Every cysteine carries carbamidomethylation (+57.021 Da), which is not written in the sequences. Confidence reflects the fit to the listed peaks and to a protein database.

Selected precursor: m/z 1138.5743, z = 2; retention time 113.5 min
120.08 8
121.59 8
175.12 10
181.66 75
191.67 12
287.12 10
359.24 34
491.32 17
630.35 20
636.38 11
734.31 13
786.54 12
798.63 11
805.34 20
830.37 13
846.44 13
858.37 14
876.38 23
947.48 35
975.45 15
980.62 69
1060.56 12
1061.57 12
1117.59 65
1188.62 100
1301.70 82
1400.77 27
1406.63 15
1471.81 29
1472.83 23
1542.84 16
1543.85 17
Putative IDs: {"ASGEM(ox)LEAAVIAGLTSEGVDALR": 0.99}
Modifications: oxidation on M5 | Error: -1.1 ppm | Bonds covered: 12 of 22 | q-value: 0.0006 | Protein: Phosphoglucosamine mutase (glmM, P9WN41) | Residues: 53-75 | Species: Mycobacterium tuberculosis | Order not shown by the fragments: A1-E7, S16-E17, G18-D20, A21-L22
Assignments:
175.12	y_1
359.24	y_3
630.35	y_6
846.44	y_8
947.48	y_9
1060.56	y_10
1117.59	y_11
1188.62	y_12
1301.70	y_13
1400.77	y_14
1471.81	y_15
1542.84	y_16
734.31	b_7
805.34	b_8
876.38	b_9
975.45	b_10
858.37	b_9-H2O
1061.57	y_10 iso1
1543.85	y_16 iso1

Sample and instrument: Organism of origin: Mycobacterium tuberculosis H37Rv. The digesting enzyme was trypsin. These spectra were measured on Orbitrap Eclipse.